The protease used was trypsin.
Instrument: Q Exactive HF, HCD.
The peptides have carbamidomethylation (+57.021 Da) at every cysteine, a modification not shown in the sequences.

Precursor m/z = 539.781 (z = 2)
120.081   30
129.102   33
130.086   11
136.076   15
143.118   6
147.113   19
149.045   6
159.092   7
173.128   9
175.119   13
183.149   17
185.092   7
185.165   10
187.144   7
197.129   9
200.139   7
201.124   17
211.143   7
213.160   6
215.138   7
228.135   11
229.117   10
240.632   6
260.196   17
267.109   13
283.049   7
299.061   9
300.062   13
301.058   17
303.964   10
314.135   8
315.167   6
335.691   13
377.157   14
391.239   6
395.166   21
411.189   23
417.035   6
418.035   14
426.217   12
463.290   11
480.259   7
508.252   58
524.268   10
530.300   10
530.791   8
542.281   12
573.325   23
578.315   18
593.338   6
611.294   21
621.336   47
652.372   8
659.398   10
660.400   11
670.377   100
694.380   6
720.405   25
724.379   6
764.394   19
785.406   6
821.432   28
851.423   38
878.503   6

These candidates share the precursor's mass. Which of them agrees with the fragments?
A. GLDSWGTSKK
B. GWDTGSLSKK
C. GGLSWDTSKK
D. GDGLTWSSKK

C, GGLSWDTSKK. Count the b and y ions that match: 2 for A, 1 for B, 8 for C and 1 for D.

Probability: 99%
Assigned peaks:
- 129.102: y1-H2O
- 130.086: y1-NH3
- 147.113: y1
- 159.092: imm. W
- 200.139: a3
- 228.135: b3
- 315.167: b4
- 426.217: y7^2
- 463.290: y4
- 578.315: y5
- 764.394: y6
- 851.423: y7